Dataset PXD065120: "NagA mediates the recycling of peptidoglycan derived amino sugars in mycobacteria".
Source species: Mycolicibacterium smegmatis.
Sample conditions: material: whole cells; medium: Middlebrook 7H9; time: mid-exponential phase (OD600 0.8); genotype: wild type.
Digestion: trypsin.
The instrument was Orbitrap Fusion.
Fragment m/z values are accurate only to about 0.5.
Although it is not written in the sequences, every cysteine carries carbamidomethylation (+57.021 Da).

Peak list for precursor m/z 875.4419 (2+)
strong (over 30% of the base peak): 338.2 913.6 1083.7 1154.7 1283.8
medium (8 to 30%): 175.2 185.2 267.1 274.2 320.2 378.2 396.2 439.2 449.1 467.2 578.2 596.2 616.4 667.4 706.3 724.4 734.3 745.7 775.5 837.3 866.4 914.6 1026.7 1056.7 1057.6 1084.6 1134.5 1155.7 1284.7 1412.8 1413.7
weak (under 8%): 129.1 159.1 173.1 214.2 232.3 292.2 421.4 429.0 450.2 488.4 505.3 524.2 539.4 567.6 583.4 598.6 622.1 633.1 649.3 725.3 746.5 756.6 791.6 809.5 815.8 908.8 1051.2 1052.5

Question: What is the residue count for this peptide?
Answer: Peptide length = 16 residues.

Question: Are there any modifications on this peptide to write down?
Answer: The answer is no.

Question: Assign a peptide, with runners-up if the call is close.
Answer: EAHEEAGLPAEQLTVR
Confidence: very high, 99%

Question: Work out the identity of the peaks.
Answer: 173.1 [a2] | 175.2 [y1] | 274.2 [y2] | 320.2 [b3-18] | 338.2 [b3] | 439.2 [a4] | 449.1 [b4-18] | 467.2 [b4] | 488.4 [y4] | 578.2 [b5-18] | 596.2 [b5] | 616.4 [y5] | 649.3 [b6-18] | 667.4 [b6] | 706.3 [b7-18] | 724.4 [b7] | 725.3 [b7 M+1] | 745.7 [y6] | 746.5 [y6 M+1] | 775.5 [y14(2+)] | 809.5 [a8] | 837.3 [b8] | 866.4 [p-18(2+)] | 913.6 [y8] | 914.6 [y8 M+1] | 1026.7 [y9] | 1083.7 [y10] | 1084.6 [y10 M+1] | 1134.5 [b11] | 1154.7 [y11] | 1155.7 [y11 M+1] | 1283.8 [y12] | 1284.7 [y12 M+1] | 1412.8 [y13] | 1413.7 [y13 M+1]